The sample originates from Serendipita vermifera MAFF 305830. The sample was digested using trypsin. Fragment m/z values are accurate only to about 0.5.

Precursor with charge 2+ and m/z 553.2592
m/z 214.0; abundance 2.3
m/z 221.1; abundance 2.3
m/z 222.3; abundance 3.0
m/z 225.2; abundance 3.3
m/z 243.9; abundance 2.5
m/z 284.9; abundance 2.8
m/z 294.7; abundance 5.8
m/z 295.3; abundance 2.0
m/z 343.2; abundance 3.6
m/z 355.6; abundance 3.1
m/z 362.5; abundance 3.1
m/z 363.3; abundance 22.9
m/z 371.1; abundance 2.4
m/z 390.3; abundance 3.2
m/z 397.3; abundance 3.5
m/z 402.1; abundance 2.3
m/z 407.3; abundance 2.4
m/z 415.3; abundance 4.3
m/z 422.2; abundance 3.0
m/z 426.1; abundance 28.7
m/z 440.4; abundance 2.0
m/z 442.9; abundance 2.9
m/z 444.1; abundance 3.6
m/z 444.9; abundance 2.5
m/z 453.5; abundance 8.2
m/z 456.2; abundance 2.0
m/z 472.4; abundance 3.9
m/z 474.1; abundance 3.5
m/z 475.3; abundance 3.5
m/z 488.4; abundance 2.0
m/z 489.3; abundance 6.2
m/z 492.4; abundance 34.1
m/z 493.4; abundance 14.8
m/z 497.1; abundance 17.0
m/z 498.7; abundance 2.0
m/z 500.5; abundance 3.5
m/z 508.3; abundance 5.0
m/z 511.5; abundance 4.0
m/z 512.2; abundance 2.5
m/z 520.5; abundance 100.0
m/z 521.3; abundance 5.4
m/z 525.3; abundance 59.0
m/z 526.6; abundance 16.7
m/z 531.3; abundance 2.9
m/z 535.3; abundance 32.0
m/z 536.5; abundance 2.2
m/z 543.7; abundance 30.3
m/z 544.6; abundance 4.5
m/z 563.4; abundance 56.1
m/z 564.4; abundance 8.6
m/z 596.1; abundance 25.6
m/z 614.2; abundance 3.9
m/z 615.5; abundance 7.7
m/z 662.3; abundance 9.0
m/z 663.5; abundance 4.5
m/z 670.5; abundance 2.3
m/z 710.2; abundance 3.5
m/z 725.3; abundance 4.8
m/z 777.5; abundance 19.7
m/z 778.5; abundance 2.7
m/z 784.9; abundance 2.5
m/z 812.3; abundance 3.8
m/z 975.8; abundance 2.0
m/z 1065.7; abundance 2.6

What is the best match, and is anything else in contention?
EAQDVAESTR
How sure: 0.99

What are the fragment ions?
363.3 = y3 +STR; 492.4 = y4 +E; 563.4 = y5 +A; 662.3 = y6 +V; 777.5 = y7 +D; 453.5 = y8^2 +Q; 525.3 = b5-H2O; 493.4 = y4 isotope; 564.4 = y5 isotope; 778.5 = y7 isotope

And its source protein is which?
Triosephosphate isomerase (M408DRAFT_20193, A0A0C3B7Q1), residues 37 to 46.

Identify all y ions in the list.
y3, y4, y5, y6, y7 and y8.

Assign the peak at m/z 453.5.
The signal at m/z 453.5 is annotated y8^2: the last 8 residues (QDVAESTR), charge 2+.